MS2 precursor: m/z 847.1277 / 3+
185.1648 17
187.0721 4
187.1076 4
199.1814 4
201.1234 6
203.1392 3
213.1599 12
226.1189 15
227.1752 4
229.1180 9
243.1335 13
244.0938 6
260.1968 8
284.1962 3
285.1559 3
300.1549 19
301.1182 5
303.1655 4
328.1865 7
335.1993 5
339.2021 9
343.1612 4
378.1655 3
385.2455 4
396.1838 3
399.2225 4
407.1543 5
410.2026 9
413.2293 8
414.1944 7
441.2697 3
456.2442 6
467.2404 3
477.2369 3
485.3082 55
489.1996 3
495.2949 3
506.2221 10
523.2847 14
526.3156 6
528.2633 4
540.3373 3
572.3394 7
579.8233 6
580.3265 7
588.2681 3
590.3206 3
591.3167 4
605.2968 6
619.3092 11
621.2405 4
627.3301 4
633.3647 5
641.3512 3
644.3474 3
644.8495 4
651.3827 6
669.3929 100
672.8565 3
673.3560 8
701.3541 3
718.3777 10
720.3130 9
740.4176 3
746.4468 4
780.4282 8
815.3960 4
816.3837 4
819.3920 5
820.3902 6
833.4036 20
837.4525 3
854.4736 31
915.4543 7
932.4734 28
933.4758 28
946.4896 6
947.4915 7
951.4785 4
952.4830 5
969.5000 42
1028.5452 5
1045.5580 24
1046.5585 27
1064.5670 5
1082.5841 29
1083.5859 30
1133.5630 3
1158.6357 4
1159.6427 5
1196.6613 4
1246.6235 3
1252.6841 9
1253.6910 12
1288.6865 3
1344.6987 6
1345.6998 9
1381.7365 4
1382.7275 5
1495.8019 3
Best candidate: IVDQYVDVILEGILDGQPSPQIK
ID confidence: 99%
Other candidates: none in contention
Chemical formula: C115H187N27O37
Calculated monoisotopic mass: 2538.3581 Da
Matched intensity: 79%
Bond coverage: 18 of 22
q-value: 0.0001
Protein: Ig-like domain-containing protein (PSYICH_LOCUS13317, A0A9P0D3B4)
Residues: 2239-2261
Protein's organism: Psylliodes chrysocephalus
Observed mass: 2538.361 Da
Order not fixed by the main ion series: I1-V2, G16-Q17, P20-Q21, I22-K23
Marked peaks: 260.20 y2 | 485.31 y4 | 572.34 y5 | 669.39 y6 | 335.20 y6^2+ | 854.47 y8 | 969.50 y9 | 1082.58 y10 | 1252.68 y12 | 1381.74 y13 | 213.16 b2 | 328.19 b3 | 456.24 b4 | 619.31 b5 | 718.38 b6 | 833.40 b7 | 932.47 b8 | 1045.56 b9 | 1158.64 b10 | 1344.70 b12 | 651.38 y6-H2O | 780.43 y7-NH3 | 837.45 y8-NH3 | 1064.57 y10-H2O | 701.35 b6-NH3 | 815.40 b7-H2O | 816.38 b7-NH3 | 915.45 b8-NH3 | 185.16 a2 | 591.32 a5 | 187.07 int(EG) | 199.18 int(IL-CO) | 201.12 int(LD-CO) | 226.12 int(QP) | 227.18 int(IL) | 229.12 int(LD) | 243.13 int(LE) | 244.09 int(DQ) | 284.20 int(GIL) | 300.15 int(LEG) | 339.20 int(PQI) | 343.16 int(VDQ) | 378.17 int(YVD) | 399.22 int(GILD) | 407.15 int(DQY) | 410.20 int(QPSP) | 441.27 int(DVIL) | 477.24 int(YVDV) | 506.22 int(VDQY) | 523.28 int(PSPQI) | 933.48 b8 isotope | 1046.56 b9 isotope | 1083.59 y10 isotope | 1159.64 b10 isotope | 1253.69 y12 isotope | 1345.70 b12 isotope

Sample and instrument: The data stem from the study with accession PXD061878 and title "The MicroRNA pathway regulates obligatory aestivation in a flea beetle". Taxon: Psylliodes chrysocephalus. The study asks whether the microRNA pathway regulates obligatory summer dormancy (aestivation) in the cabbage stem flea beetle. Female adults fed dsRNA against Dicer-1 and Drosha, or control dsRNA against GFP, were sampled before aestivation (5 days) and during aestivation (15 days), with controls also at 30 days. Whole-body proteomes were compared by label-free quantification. Conditions of this sample: material: whole body, adult females (pool of 4). Proteins were cut into peptides with trypsin. Fragmentation: HCD; instrument: Q Exactive.